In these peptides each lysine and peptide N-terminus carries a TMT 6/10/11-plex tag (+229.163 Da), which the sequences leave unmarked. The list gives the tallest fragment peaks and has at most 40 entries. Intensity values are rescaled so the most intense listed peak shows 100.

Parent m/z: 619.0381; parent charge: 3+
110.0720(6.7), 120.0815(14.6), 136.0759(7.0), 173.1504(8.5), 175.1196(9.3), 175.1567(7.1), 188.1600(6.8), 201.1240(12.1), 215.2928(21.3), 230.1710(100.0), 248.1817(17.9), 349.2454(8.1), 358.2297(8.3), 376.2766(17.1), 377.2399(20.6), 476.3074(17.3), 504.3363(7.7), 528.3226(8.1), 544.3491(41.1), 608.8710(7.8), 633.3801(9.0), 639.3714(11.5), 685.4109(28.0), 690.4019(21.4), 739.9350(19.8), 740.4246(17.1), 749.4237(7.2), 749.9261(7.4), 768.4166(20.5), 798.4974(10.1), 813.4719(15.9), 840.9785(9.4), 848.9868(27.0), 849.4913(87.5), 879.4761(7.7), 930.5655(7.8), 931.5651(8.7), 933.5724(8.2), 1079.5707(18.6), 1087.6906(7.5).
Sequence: FVYEPKEQK
Match probability: 99%
Modifications: only the fixed ones | Mass error: +3.5 ppm | Intensity explained: 50% | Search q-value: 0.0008 | Protein: Gamma-interferon-inducible protein 16 (IFI16, Q16666) | Residues: 589-597 | Observed mass: 1854.092 Da | Specificity: one end was not made by the enzyme | Residues whose order the peaks leave open: P5-K6
Interpreted peaks: 376.2766 (y1) | 504.3363 (y2) | 633.3801 (y3) | 1087.6906 (y5) | 544.3491 (y5^2) | 608.8710 (y6^2) | 690.4019 (y7^2) | 739.9350 (y8^2) | 377.2399 (b1) | 476.3074 (b2) | 639.3714 (b3) | 768.4166 (b4) | 740.4246 (b8^2) | 349.2454 (a1) | 120.0815 (Imm-F) | 136.0759 (Imm-Y) | 230.1710 (whole tag)

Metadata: Sampled organism(s): Homo sapiens. Sample details: strain: SK-MEL-28; material: cultured cells; extract: MHC class I immunoprecipitated peptides. The digestion used trypsin. Tandem mass spectra were obtained on Q Exactive HF by means of HCD fragmentation.